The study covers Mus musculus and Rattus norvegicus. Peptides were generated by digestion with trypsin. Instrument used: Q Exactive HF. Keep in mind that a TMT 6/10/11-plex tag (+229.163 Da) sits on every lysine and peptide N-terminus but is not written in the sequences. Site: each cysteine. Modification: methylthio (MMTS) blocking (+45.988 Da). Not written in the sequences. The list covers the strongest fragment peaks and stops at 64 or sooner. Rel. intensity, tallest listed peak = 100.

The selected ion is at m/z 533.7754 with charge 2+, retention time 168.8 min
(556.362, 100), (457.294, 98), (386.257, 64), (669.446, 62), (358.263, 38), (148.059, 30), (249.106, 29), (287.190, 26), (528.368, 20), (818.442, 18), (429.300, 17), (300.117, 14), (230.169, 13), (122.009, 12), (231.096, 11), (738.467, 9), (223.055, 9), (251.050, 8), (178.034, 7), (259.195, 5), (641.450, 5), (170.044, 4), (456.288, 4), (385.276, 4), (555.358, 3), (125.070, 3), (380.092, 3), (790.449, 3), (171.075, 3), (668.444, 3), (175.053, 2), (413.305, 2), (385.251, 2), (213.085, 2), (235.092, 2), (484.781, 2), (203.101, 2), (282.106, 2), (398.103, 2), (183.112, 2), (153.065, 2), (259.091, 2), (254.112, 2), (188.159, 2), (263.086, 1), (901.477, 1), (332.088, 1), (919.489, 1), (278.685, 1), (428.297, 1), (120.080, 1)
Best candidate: GVAVLCTE
Estimated probability: 99%
Also possible: none close
Monoisotopic mass: 1065.5401 Da; Cleavages seen: 7 of 7
Peak annotations: 148.059 y1; 223.055 int. CT-CO; 230.169 tag ion; 231.096 y2-H2O; 235.092 int. LC-CO; 249.106 y2; 251.050 int. CT; 259.195 a1; 263.086 int. LC; 287.190 b1; 358.263 a2; 380.092 y3-H2O; 386.257 b2; 398.103 y3; 429.300 a3; 457.294 b3; 528.368 a4; 556.362 b4; 641.450 a5; 669.446 b5; 790.449 a6; 818.442 b6; 901.477 b7-H2O; 919.489 b7